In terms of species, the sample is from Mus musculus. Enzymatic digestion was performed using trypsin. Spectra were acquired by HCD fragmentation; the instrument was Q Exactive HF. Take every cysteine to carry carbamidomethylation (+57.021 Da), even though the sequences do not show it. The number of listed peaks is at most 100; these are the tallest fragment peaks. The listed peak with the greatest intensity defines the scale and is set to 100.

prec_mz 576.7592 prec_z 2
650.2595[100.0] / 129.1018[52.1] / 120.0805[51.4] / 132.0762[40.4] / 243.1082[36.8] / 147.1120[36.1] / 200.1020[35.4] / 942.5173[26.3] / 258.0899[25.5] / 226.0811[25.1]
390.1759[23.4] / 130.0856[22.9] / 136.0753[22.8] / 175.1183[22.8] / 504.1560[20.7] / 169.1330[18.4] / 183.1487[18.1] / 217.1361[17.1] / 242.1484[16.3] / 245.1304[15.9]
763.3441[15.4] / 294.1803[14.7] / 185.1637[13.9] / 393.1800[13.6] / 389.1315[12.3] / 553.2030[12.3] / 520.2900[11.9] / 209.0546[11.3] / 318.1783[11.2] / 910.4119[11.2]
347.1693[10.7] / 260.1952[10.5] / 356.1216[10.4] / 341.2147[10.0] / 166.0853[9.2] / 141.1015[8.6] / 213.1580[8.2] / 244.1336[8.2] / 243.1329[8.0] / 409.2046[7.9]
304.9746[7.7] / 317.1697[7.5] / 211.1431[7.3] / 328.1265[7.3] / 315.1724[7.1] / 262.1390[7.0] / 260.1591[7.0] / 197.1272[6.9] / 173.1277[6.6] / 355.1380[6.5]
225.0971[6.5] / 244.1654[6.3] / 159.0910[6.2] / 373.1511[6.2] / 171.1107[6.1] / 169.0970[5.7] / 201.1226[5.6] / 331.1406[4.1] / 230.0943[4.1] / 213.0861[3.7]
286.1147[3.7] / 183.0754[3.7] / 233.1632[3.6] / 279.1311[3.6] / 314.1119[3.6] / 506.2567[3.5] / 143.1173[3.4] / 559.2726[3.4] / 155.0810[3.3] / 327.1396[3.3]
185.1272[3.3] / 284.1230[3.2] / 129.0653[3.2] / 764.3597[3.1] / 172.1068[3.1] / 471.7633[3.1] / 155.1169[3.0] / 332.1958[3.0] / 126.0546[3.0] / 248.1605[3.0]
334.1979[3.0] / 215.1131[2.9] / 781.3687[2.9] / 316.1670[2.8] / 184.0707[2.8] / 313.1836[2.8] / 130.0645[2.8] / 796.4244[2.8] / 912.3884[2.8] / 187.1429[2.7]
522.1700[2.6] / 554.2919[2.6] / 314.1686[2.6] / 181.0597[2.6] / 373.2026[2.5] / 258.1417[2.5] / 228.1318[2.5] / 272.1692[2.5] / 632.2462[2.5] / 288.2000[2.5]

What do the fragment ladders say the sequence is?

For precursor m/z 576.7592 and charge 2+: neutral mass 1151.504 Da.

Here is the y series, read from the C-terminus and starting from water plus a proton (19.018):
y1 147.1120: +128.0942 = K
y2 262.1390: +115.0270 = D
y3 393.1800: +131.0410 = M
y4 553.2030: +160.0230 = C(+57.02)
y5 650.2595: +97.0565 = P
y6 763.3441: +113.0846 = L/I
y7 910.4119: +147.0678 = F
Gap between the last y ion and the whole peptide (MH+): 242.10 = a gap that may be N + Q (this step gives no order)

b series, reading in from the N-terminus, initial value a proton (1.007):
b2 243.1082: +242.1009 = a gap that may be N + Q (this step gives no order)
b3 390.1759: +147.0677 = F

Combined: [242.1009 Da]FLPCMDK. These steps give only the mass of each gap. Any L could be I.

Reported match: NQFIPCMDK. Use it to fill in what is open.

The gap of 242.1009 is NQ, calculated 242.102.
Whole peptide: calculated 1151.510 Da, measured 1151.504.

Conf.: confident, 99%
Marked peaks: 147.1120 = y1; 262.1390 = y2; 393.1800 = y3; 553.2030 = y4; 650.2595 = y5; 763.3441 = y6; 910.4119 = y7; 243.1082 = b2; 390.1759 = b3; 129.1018 = y1-H2O; 130.0856 = y1-NH3; 632.2462 = y5-H2O; 225.0971 = b2-H2O; 226.0811 = b2-NH3; 373.1511 = b3-NH3; 215.1131 = a2; 389.1315 = PCM internal; 504.1560 = PCMD internal; 120.0805 = immonium F